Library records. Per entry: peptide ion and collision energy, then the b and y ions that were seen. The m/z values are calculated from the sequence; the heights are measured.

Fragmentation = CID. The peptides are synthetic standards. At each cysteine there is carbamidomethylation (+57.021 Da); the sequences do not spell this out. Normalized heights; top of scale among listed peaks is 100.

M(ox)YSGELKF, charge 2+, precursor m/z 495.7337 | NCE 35
166.086 56 y1+
294.181 32 y2+
311.106 44 b2+
398.138 18 b3+
407.265 32 y3+
413.194 74 b7++
422.216 12 y7++
455.159 8 b4+
536.308 3 y4+
584.202 21 b5+
593.329 32 y5+
680.361 100 y6+
697.286 45 b6+
825.381 67 b7+
843.425 11 y7+

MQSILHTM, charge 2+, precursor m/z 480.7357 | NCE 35
150.058 6 y1+
251.106 8 y2+
260.106 41 b2+
347.138 7 b3+
355.686 1 b6++
388.165 12 y3+
406.210 23 b7++
415.215 11 y7++
460.222 4 b4+
501.249 10 y4+
573.307 2 b5+
614.333 11 y5+
701.365 100 y6+
710.365 7 b6+
811.413 17 b7+
829.424 9 y7+

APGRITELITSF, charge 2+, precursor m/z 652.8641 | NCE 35
253.118 12 y2+
354.166 18 y3+
382.220 2 b4+
419.743 6 b8++
467.250 8 y4+
476.285 13 b9++
495.304 6 b5+
526.809 15 b10++
540.308 3 y9++
568.819 1 y10++
570.325 28 b11++
580.334 8 y5+
596.352 9 b6+
617.346 6 y11++
709.377 2 y6+
725.394 15 b7+
810.424 2 y7+
838.478 28 b8+
923.508 1 y8+
951.562 100 b9+
1052.610 27 b10+
1139.642 2 b11+

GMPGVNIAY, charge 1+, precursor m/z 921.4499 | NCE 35
442.212 2 b5+
480.245 2 y4+
556.255 2 b6+
669.339 22 b7+
733.388 100 y7+
740.376 22 b8+

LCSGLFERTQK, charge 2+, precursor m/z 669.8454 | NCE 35
274.122 14 b2+
275.171 7 y2+
361.154 3 b3+
376.219 7 y3+
418.175 7 b4+
482.239 3 b8++
489.772 5 y8++
531.260 12 b5+
532.320 32 y4+
533.288 37 y9++
596.793 12 b10++
613.303 47 y10++
661.363 100 y5+
678.328 3 b6+
807.371 5 b7+
808.431 51 y6+
921.515 12 y7+
963.472 14 b8+
978.537 20 y8+
1064.519 12 b9+
1065.569 69 y9+
1192.578 34 b10+

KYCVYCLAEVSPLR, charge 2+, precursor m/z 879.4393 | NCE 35
292.166 5 b2+
385.256 15 y3+
386.222 3 y7++
442.764 6 y8++
452.196 4 b3+
472.288 48 y4+
551.265 10 b4+
571.356 39 y5+
687.315 3 b11++
700.399 40 y6+
714.328 15 b5+
733.860 2 y12++
735.841 1 b12++
771.436 55 y7+
815.392 11 y13++
884.520 25 y8+
987.443 16 b7+
1044.551 69 y9+
1058.480 20 b8+
1187.522 23 b9+
1207.614 100 y10+
1286.591 32 b10+
1306.682 36 y11+
1373.623 13 b11+
1466.713 42 y12+
1583.760 4 b13+
1629.776 20 y13+

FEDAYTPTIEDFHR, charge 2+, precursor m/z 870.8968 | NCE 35
277.118 2 b2+
312.178 1 y2+
392.145 6 b3+
459.246 6 y3+
463.182 5 b4+
507.754 3 y8++
558.278 2 y9++
574.273 6 y4+
626.246 5 b5+
639.809 3 y10++
675.328 7 y11++
703.316 15 y5+
727.293 14 b6+
732.841 8 y12++
797.363 2 y13++
816.400 4 y6+
917.448 4 y7+
1014.500 100 y8+
1038.478 3 b9+
1115.548 49 y9+
1278.611 15 y10+
1282.547 2 b11+
1349.648 3 y11+
1464.675 2 y12+
1566.675 3 b13+

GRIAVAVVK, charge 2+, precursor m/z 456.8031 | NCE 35
147.113 17 y1+
214.130 3 b2+
246.181 25 y2+
284.682 4 b6++
334.216 12 b7++
345.250 5 y3+
383.750 2 b8++
398.251 3 b4+
416.287 5 y4+
428.292 2 y8++
497.319 6 b5+
515.355 3 y5+
568.357 23 b6+
586.392 4 y6+
667.425 100 b7+
699.476 9 y7+
766.493 82 b8+

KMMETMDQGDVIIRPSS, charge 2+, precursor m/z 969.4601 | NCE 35
290.135 7 y3+
391.183 6 b3+
446.236 69 y4+
472.264 7 y9++
498.203 3 b8++
520.226 10 b4+
536.293 1 y10++
559.320 51 y5+
593.807 3 y11++
621.273 9 b5+
633.762 3 b11++
659.327 1 y12++
672.404 90 y6+
690.304 3 b12++
709.851 7 y13++
746.846 6 b13++
752.314 26 b6+
771.472 100 y7+
774.372 7 y14++
824.896 17 b14++
839.892 9 y15++
867.341 96 b7+
873.423 9 b15++
886.499 16 y8+
905.413 7 y16++
916.939 13 b16++
943.521 66 y9+

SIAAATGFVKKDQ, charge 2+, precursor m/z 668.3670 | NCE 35
201.123 4 b2+
262.103 7 y2+
272.160 12 b3+
343.198 7 b4+
382.719 2 y6++
390.198 21 y3+
411.229 2 y7++
414.235 6 b5+
461.753 11 y8++
473.771 1 b10++
497.272 21 y9++
515.282 5 b6+
518.293 27 y4+
532.790 32 y10++
568.309 100 y11++
572.304 7 b7+
595.332 67 b12++
617.362 20 y5+
624.851 10 y12++
719.372 5 b8+
764.430 19 y6+
818.441 6 b9+
821.452 49 y7+
922.499 47 y8+
946.536 3 b10+
993.536 32 y9+
1064.573 13 y10+
1074.631 23 b11+
1135.611 17 y11+
1189.658 35 b12+